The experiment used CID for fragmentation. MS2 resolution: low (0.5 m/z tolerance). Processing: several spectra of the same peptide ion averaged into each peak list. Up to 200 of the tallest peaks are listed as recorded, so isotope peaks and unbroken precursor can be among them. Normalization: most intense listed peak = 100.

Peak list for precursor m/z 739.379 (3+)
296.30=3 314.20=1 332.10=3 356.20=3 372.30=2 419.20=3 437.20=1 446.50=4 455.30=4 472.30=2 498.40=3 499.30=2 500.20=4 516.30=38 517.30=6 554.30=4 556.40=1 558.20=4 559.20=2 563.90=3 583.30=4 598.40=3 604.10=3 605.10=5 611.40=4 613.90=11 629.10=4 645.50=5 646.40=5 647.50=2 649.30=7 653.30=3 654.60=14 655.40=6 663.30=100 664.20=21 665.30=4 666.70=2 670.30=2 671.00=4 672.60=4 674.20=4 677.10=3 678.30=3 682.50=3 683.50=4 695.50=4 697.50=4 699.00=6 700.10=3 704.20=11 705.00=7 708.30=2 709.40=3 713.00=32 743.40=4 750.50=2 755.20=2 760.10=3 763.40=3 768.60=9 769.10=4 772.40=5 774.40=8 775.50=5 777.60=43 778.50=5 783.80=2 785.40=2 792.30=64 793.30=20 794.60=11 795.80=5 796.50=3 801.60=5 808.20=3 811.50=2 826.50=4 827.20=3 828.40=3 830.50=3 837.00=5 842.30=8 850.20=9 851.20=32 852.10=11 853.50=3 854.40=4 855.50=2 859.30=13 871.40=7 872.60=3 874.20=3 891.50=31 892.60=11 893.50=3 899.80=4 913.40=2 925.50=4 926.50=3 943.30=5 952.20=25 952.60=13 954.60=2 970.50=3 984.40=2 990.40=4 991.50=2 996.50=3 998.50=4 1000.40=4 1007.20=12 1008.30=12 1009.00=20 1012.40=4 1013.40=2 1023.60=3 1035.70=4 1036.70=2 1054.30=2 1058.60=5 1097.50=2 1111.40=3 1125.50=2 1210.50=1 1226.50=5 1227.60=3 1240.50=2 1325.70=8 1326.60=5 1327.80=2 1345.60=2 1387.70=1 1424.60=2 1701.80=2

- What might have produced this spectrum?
  VTLWENKPEEVVEFPSQGK
Est. probability: 0.99

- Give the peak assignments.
  419.20 y4
500.20 b4
516.30 y5
517.30 y5 13C
613.90 b10^2
654.60 b11-18^2
663.30 y6
664.20 y6 13C
713.00 b12^2
743.40 b6
768.60 b13-18^2
774.40 y7-18
775.50 y7-18 13C
777.60 b13^2
792.30 y7
793.30 y7 13C
794.60 y14^2
842.30 b14-18^2 or b14-17^2
851.20 b14^2
859.30 y15^2
871.40 b7
872.60 b7 13C
891.50 y8
892.60 y8 13C
952.20 y16^2
990.40 y9
991.50 y9 13C
1007.20 b17^2
1009.00 y17^2
1097.50 b9
1226.50 b10
1227.60 b10 13C
1325.70 b11
1326.60 b11 13C
1345.60 y12
1424.60 b12